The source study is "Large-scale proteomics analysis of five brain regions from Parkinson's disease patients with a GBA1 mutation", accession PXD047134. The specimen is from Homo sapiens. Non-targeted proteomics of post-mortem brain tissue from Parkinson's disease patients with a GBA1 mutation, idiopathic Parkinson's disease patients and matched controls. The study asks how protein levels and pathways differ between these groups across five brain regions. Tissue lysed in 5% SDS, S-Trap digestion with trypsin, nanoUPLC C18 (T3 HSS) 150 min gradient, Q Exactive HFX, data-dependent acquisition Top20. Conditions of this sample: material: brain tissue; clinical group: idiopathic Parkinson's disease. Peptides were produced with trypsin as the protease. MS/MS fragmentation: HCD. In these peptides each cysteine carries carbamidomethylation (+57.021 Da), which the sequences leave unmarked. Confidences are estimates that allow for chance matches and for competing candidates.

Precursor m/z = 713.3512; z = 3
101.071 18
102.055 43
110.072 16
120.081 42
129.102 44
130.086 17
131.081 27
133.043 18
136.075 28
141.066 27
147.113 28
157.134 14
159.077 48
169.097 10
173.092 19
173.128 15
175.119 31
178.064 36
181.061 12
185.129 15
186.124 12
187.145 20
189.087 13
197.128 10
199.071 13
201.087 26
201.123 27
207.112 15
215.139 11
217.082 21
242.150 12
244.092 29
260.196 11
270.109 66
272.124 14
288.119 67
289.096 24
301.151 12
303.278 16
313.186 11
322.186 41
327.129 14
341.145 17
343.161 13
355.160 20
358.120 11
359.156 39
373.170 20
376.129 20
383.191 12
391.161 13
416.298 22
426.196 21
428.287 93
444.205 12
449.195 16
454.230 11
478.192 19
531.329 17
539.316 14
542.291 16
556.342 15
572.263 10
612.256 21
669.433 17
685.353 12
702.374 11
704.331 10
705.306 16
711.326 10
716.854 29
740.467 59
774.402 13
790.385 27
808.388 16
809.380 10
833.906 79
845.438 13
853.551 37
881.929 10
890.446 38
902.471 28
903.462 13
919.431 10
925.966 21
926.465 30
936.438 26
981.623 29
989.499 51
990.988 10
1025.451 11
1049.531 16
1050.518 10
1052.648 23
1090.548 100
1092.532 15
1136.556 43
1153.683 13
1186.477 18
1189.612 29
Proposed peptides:
  ASEALSFNEVTSGAQDDLRK, probability 99%
Modifications: none; Calculated monoisotopic mass: 2137.0287 Da; Intensity explained: 45%; Bond coverage: 15 of 19; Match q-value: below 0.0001; Protein match: Mitochondrial inner membrane m-AAA protease component paraplegin (SPG7, Q9UQ90); Residues: 634-653; Neutral mass: 2137.032 Da
Ion assignments: 147.113 -> y1 | 416.298 -> y3 | 531.329 -> y4 | 774.402 -> y6 | 845.438 -> y7 | 902.471 -> y8 | 989.499 -> y9 | 1090.548 -> y10 | 1189.612 -> y11 | 716.854 -> y13++ | 790.385 -> y14++ | 833.906 -> y15++ | 890.446 -> y16++ | 925.966 -> y17++ | 159.077 -> b2 | 288.119 -> b3 | 359.156 -> b4 | 129.102 -> y1-H2O | 130.086 -> y1-NH3 | 881.929 -> y16-NH3++ | 141.066 -> b2-H2O | 270.109 -> b3-H2O | 341.145 -> b4-H2O | 454.230 -> b5-H2O | 131.081 -> a2 | 343.161 -> internal-NEV | 391.161 -> internal-FNE | 478.192 -> internal-SFNE | 101.071 -> Q immonium | 102.055 -> E immonium | 120.081 -> F immonium | 926.465 -> y17++ M+1
Probably mixed in: GDVTAQIALQPALK (2+), giving 260.196 -> y2 | 272.124 -> b3 | 373.170 -> b4 | 428.287 -> y4 | 556.342 -> y5 | 572.263 -> b6 | 669.433 -> y6 | 685.353 -> b7 | 740.467 -> y7 | 853.551 -> y8 | 1052.648 -> y10